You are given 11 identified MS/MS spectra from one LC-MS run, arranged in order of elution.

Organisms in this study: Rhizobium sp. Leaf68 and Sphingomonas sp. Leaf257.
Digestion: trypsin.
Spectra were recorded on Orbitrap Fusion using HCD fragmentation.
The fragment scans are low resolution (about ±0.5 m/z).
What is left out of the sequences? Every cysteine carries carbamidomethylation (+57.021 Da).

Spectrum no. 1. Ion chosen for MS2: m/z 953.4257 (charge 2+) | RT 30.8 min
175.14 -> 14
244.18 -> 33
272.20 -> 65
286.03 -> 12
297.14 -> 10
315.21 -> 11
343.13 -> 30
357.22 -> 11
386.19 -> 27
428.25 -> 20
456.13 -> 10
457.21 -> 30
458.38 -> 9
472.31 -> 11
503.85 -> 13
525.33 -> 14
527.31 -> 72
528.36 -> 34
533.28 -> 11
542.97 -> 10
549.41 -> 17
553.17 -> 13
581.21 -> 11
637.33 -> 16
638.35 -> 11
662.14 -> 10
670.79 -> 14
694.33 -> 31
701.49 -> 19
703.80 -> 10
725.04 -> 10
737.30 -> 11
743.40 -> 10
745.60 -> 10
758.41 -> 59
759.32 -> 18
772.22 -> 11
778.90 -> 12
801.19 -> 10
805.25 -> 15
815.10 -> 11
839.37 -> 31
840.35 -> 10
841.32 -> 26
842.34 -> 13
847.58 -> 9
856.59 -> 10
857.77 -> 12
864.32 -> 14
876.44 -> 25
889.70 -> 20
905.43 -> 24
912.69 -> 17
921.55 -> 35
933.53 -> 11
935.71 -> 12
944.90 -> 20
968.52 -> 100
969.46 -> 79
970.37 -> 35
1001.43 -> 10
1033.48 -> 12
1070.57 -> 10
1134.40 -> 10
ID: IGDGLSNDTQM[+15.9949]GPM[+15.9949]ANPR
Confidence in the match: 99%
Could also be: -
Elemental formula: C75H124N24O30S2; Calculated monoisotopic mass: 1904.8357 Da
Fragment annotation: {"175.14": "y1", "272.20": "y2", "286.03": "b3", "315.21": "a4", "343.13": "b4", "386.19": "y3", "428.25": "a5", "456.13": "b5", "457.21": "y4", "458.38": "y4 M+1", "525.33": "b6-H2O", "701.49": "y6", "758.41": "y7", "759.32": "y7 M+1", "772.22": "b8", "905.43": "y8", "1001.43": "b10", "1033.48": "y9", "1134.40": "y10"}

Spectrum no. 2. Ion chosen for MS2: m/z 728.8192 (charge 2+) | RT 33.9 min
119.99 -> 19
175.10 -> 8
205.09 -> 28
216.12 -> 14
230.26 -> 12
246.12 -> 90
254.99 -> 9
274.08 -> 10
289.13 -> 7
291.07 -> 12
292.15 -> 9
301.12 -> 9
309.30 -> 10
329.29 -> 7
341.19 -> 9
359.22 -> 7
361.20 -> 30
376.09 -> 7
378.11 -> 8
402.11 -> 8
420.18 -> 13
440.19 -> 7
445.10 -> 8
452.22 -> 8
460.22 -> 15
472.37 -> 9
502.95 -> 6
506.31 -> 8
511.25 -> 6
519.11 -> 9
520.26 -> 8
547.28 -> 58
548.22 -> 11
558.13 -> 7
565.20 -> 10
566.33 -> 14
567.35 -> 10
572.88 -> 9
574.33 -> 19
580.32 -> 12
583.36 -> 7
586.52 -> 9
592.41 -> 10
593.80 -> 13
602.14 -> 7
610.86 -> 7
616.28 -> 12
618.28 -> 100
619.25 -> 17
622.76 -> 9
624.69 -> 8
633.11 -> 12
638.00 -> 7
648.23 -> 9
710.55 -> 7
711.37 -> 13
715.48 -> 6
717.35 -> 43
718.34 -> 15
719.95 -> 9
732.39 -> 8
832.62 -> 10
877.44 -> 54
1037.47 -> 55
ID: FGSQCCVASVDAR
Confidence in the match: 99%
Could also be: -
Elemental formula: C58H93N19O21S2; Calculated monoisotopic mass: 1455.6235 Da
Fragment annotation: {"175.10": "y1", "205.09": "b2", "246.12": "y2", "274.08": "b3-H2O", "292.15": "b3", "359.22": "y7++", "361.20": "y3", "402.11": "b4-H2O", "420.18": "b4", "460.22": "y4", "547.28": "y5", "548.22": "y5 M+1", "580.32": "b5", "583.36": "y10++", "618.28": "y6", "619.25": "y6 M+1", "717.35": "y7", "718.34": "y7 M+1", "719.95": "precursor-H2O++", "877.44": "y8", "1037.47": "y9"}

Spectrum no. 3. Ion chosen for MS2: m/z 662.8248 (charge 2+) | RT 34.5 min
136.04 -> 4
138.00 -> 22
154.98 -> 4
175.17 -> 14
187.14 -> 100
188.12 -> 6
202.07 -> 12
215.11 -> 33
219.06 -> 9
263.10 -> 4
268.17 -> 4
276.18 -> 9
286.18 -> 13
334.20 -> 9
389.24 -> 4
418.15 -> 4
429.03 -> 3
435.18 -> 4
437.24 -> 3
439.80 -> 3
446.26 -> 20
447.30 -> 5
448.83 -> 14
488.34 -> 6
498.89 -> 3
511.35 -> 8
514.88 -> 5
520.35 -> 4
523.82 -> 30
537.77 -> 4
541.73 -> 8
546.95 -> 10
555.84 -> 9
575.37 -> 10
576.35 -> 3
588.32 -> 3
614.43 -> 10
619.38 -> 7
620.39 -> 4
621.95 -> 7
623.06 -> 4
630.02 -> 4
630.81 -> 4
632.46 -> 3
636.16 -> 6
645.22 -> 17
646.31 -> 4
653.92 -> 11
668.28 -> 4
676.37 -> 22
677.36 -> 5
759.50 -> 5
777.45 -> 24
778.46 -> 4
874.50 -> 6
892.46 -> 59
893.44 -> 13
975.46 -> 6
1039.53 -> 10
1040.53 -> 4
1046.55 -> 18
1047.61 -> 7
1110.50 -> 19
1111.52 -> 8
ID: TIAM[+15.9949]DTTEGLTR
Confidence in the match: 99%
Could also be: -
Elemental formula: C53H93N15O22S; Calculated monoisotopic mass: 1323.6340 Da
Fragment annotation: {"175.17": "y1", "187.14": "a2", "215.11": "b2", "268.17": "b3-H2O", "276.18": "y2", "286.18": "b3", "389.24": "y3", "446.26": "y4", "447.30": "y4 M+1", "546.95": "y10-H2O++", "555.84": "y10++", "575.37": "y5", "576.35": "y5 M+1", "653.92": "precursor-H2O++", "676.37": "y6", "677.36": "y6 M+1", "759.50": "y7-H2O", "777.45": "y7", "778.46": "y7 M+1", "874.50": "y8-H2O", "892.46": "y8", "893.44": "y8 M+1", "1039.53": "y9", "1040.53": "y9 M+1", "1110.50": "y10", "1111.52": "y10 M+1"}

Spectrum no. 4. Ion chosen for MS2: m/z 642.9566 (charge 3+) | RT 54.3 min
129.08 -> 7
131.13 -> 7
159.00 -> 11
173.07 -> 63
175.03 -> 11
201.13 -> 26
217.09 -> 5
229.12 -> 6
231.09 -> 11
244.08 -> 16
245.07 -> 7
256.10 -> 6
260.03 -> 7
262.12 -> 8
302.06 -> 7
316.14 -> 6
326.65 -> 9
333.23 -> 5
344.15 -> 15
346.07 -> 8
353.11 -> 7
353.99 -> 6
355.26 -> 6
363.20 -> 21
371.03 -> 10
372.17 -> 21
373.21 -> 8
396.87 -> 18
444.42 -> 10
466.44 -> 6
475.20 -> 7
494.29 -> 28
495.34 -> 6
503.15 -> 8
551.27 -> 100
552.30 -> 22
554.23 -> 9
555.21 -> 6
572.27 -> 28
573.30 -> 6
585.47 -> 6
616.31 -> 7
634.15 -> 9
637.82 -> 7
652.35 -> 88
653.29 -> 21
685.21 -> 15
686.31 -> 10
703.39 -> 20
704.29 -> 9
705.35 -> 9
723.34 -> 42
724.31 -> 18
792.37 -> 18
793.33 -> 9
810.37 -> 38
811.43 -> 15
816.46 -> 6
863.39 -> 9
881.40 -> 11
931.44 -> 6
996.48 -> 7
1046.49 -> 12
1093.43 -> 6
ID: TVDQQMLDDASATGMTSR
Confidence in the match: 99%
Could also be: -
Elemental formula: C75H127N23O32S2; Calculated monoisotopic mass: 1925.8459 Da
Fragment annotation: {"173.07": "a2", "175.03": "y1", "201.13": "b2", "244.08": "y2-H2O", "262.12": "y2", "316.14": "b3", "326.65": "y6++", "363.20": "y3", "494.29": "y4", "495.34": "y4 M+1", "551.27": "y5", "552.30": "y5 M+1", "554.23": "b5-H2O", "572.27": "b5", "573.30": "b5 M+1", "652.35": "y6", "653.29": "y6 M+1", "685.21": "b6-H2O", "703.39": "b6", "704.29": "b6 M+1", "723.34": "y7", "724.31": "y7 M+1", "792.37": "y8-H2O", "810.37": "y8", "811.43": "y8 M+1", "816.46": "b7", "881.40": "y9", "931.44": "b8", "996.48": "y10", "1046.49": "b9", "1093.43": "y11-H2O"}

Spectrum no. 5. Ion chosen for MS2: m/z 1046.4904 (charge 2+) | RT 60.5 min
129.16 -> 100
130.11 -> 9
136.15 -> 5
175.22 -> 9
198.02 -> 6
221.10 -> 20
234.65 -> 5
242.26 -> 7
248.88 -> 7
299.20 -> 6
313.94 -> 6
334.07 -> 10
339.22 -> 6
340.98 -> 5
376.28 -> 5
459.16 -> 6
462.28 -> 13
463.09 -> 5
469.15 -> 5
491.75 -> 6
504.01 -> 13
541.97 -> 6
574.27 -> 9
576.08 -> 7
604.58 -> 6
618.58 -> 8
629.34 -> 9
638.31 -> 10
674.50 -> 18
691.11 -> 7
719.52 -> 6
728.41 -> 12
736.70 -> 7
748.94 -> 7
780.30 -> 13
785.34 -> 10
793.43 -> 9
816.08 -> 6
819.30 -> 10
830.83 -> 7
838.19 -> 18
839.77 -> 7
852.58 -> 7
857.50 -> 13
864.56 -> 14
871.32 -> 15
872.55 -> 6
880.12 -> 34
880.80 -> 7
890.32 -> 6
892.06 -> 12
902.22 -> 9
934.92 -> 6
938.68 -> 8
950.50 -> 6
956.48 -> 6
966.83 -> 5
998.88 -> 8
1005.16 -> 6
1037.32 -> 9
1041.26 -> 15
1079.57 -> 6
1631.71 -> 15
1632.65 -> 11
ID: YGLKPDYPMVAESYSESR
Confidence in the match: 90%
Could also be: -
Elemental formula: C93H138N22O31S; Calculated monoisotopic mass: 2090.9619 Da
Fragment annotation: {"175.22": "y1", "221.10": "b2", "334.07": "b3", "462.28": "b4", "463.09": "b4 M+1", "618.58": "b11++", "674.50": "b6", "728.41": "y6", "816.08": "y14++", "819.30": "b7-H2O", "857.50": "y7", "880.12": "y15++", "1037.32": "precursor-H2O++"}

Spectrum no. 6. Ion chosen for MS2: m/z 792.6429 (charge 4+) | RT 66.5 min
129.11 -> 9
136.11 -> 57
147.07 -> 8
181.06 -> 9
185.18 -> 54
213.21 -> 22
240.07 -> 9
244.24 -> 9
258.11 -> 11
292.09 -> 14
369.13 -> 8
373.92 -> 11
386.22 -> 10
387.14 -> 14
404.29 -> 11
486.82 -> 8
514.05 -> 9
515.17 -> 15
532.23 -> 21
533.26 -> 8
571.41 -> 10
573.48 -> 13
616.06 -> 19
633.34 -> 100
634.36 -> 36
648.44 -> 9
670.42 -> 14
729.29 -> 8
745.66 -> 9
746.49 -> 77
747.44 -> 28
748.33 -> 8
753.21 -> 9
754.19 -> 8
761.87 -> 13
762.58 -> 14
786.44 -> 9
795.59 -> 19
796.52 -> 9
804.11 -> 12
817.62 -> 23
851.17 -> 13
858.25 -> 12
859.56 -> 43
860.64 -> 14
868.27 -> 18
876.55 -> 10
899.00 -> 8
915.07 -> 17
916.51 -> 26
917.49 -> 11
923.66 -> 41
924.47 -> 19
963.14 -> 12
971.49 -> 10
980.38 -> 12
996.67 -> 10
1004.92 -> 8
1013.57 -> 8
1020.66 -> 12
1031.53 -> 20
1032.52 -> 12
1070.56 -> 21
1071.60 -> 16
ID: LVDETREQVKDFEQQYQDGLITQQEK
Confidence in the match: 99%
Could also be: -
Elemental formula: C136H215N37O50; Calculated monoisotopic mass: 3166.5419 Da
Fragment annotation: {"129.11": "y1-H2O", "136.11": "immonium Y", "147.07": "y1", "185.18": "a2", "213.21": "b2", "373.92": "y6++", "386.22": "y3-H2O", "404.29": "y3", "532.23": "y4", "533.26": "y4 M+1", "633.34": "y5", "634.36": "y5 M+1", "729.29": "y6-NH3", "746.49": "y6", "747.44": "y6 M+1", "786.44": "b13-H2O++", "795.59": "b13++", "859.56": "y7 or b14++", "916.51": "y8", "917.49": "y8 M+1", "923.66": "b15++", "971.49": "b8", "1004.92": "b16++", "1013.57": "y9-H2O", "1031.53": "y9", "1032.52": "y9 M+1", "1070.56": "b9", "1071.60": "b9 M+1"}

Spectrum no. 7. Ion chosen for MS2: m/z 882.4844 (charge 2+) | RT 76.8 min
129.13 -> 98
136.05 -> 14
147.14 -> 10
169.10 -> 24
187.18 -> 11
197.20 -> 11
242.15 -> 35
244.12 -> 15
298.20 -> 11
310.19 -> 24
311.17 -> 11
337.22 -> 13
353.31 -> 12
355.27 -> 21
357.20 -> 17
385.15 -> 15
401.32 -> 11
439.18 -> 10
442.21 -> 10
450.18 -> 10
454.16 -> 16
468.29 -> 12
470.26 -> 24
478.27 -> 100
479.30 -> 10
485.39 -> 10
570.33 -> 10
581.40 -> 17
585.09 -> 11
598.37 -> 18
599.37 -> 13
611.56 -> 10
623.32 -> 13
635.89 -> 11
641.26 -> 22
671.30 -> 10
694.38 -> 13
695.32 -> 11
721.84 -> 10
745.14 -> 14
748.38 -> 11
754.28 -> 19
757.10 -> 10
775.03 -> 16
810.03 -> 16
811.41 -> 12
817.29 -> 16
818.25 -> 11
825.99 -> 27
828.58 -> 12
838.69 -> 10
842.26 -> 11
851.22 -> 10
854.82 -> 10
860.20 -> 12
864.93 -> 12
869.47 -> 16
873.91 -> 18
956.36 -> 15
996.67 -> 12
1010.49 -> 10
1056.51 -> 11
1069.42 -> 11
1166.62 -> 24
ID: LKLDQPLSDIYPAYK
Confidence in the match: 99%
Could also be: -
Elemental formula: C83H130N18O24; Calculated monoisotopic mass: 1762.9505 Da
Fragment annotation: {"129.13": "y1-H2O", "136.05": "immonium Y", "147.14": "y1", "242.15": "b2", "310.19": "y2", "337.22": "b3-H2O", "355.27": "b3", "442.21": "a4", "470.26": "b4", "478.27": "y4", "479.30": "y4 M+1", "570.33": "a5", "581.40": "b5-NH3", "598.37": "b5", "623.32": "y5-H2O", "641.26": "y5", "754.28": "y6", "825.99": "y14++", "869.47": "y7", "956.36": "y8", "1010.49": "b9", "1069.42": "y9", "1166.62": "y10"}

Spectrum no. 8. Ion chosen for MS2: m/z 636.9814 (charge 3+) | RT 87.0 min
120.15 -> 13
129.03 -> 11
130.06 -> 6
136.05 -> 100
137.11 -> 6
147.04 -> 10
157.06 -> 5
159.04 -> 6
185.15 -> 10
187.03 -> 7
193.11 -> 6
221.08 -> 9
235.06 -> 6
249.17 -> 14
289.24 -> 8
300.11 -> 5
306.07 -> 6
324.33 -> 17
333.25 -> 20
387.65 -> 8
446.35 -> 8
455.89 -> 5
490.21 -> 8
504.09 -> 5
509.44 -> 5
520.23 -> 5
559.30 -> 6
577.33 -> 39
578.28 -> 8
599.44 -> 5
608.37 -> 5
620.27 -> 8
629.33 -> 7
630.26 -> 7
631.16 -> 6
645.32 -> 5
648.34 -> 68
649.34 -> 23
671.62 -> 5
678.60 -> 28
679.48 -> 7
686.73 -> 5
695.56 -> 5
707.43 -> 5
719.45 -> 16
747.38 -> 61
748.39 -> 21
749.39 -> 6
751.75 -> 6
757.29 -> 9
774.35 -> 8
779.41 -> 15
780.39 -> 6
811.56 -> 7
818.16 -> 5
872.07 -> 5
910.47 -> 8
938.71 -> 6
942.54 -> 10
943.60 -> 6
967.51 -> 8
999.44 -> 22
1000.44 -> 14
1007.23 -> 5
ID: HGEPVGAVYGYTTMLWK
Confidence in the match: 99%
Could also be: -
Elemental formula: C89H129N21O24S; Calculated monoisotopic mass: 1907.9240 Da
Fragment annotation: {"136.05": "immonium Y", "147.04": "y1", "159.04": "immonium W", "333.25": "y2", "446.35": "y3", "455.89": "b9++", "520.23": "b5", "577.33": "y4 or b6", "620.27": "a7", "648.34": "b7", "649.34": "b7 M+1", "678.60": "y5", "679.48": "y5 M+1", "695.56": "y12++", "747.38": "b8", "748.39": "b8 M+1", "779.41": "y6", "780.39": "y6 M+1", "910.47": "b9", "942.54": "y7", "943.60": "y7 M+1", "967.51": "b10", "999.44": "y8", "1000.44": "y8 M+1"}

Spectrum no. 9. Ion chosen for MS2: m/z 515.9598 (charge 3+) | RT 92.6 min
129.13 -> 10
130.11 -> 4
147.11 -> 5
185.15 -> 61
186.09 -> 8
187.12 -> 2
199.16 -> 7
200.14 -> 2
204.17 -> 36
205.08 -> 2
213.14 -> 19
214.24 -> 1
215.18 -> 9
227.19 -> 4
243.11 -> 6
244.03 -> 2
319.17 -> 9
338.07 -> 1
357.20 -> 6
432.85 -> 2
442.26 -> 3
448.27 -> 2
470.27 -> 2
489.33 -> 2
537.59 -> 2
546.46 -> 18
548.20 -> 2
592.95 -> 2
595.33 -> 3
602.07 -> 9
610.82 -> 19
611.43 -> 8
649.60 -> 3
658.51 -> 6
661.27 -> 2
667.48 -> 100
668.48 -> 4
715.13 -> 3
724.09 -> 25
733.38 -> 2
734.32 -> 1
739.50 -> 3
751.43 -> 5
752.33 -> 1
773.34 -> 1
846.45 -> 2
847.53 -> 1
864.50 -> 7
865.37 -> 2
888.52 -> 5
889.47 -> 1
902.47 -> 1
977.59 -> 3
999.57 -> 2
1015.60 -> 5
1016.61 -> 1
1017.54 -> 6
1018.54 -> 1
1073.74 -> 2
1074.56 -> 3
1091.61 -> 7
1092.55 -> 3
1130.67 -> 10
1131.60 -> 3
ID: VLLENLLRFEDGK
Confidence in the match: 99%
Could also be: -
Elemental formula: C70H116N18O21; Calculated monoisotopic mass: 1544.8562 Da
Fragment annotation: {"129.13": "y1-H2O", "147.11": "y1", "185.15": "a2", "204.17": "y2", "213.14": "b2", "319.17": "y3", "489.33": "y8++", "546.46": "y9++", "595.33": "y5", "602.07": "y10-H2O++", "610.82": "y10++", "658.51": "y11-H2O++", "667.48": "y11++", "724.09": "y12++", "751.43": "y6", "752.33": "y6 M+1", "846.45": "y7-H2O", "847.53": "y7-H2O M+1", "864.50": "y7", "865.37": "y7 M+1", "977.59": "y8", "1074.56": "y9-NH3", "1091.61": "y9", "1092.55": "y9 M+1"}

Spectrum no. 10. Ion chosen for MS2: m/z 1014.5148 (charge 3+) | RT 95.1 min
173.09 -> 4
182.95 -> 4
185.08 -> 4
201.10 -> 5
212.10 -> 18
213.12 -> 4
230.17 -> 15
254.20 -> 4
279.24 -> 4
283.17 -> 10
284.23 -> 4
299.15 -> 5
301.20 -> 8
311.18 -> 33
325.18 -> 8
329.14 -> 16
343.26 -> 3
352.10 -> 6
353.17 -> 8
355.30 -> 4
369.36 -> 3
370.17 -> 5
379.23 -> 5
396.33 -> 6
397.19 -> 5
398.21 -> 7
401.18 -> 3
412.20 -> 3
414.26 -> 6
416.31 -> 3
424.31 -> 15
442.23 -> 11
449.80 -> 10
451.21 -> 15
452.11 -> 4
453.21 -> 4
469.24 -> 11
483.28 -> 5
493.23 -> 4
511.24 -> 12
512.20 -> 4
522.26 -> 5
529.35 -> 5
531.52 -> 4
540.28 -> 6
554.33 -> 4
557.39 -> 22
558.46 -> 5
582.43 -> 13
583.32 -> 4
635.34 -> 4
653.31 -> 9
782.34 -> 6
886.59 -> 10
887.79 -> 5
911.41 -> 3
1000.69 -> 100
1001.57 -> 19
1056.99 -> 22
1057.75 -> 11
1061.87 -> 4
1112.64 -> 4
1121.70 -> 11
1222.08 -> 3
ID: GATVLSAAEELPMPVAGEQEYPEDIRLR
Confidence in the match: 90%
Could also be: -
Elemental formula: C132H213N35O45S; Calculated monoisotopic mass: 3040.5176 Da
Fragment annotation: {"212.10": "b3-H2O", "230.17": "b3", "279.24": "y4++", "311.18": "b4-H2O", "329.14": "b4", "424.31": "b5-H2O", "442.23": "b5", "449.80": "y7++", "511.24": "b6-H2O", "512.20": "b6-H2O M+1", "529.35": "b6", "557.39": "y4", "558.46": "y4 M+1", "582.43": "b7-H2O", "583.32": "b7-H2O M+1", "653.31": "b8-H2O", "782.34": "b9-H2O", "886.59": "y15++", "911.41": "b10-H2O", "1000.69": "y17++", "1056.99": "y18++"}

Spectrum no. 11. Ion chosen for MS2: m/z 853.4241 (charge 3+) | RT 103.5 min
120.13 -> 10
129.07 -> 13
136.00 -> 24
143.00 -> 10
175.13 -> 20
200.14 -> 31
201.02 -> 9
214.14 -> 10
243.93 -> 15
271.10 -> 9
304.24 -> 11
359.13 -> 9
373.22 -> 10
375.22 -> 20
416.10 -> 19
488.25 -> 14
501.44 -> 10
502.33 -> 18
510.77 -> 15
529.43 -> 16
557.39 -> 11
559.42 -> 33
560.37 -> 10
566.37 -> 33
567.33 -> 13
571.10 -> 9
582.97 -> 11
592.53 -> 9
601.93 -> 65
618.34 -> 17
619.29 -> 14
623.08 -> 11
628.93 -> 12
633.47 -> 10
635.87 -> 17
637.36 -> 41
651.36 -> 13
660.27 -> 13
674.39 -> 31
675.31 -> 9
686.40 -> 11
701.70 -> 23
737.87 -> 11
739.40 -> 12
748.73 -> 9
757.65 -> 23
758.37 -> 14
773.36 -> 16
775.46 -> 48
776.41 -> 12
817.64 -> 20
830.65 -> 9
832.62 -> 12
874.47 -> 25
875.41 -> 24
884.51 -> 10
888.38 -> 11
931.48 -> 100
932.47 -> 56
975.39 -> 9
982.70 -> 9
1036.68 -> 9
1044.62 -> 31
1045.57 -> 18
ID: DYHLMLDDQAAQILGVTDAIAER
Confidence in the match: 99%
Could also be: -
Elemental formula: C110H176N30O38S; Calculated monoisotopic mass: 2557.2483 Da
Fragment annotation: {"136.00": "immonium Y", "175.13": "y1", "304.24": "y2", "375.22": "y3", "416.10": "b3", "488.25": "y4", "502.33": "b8++", "559.42": "y5", "560.37": "y5 M+1", "566.37": "b9++", "601.93": "b10++", "637.36": "b11++", "660.27": "b5", "674.39": "y6", "675.31": "y6 M+1", "773.36": "b6", "775.46": "y7", "776.41": "y7 M+1", "874.47": "y8", "888.38": "b7", "931.48": "y9", "932.47": "y9 M+1", "1044.62": "y10", "1045.57": "y10 M+1"}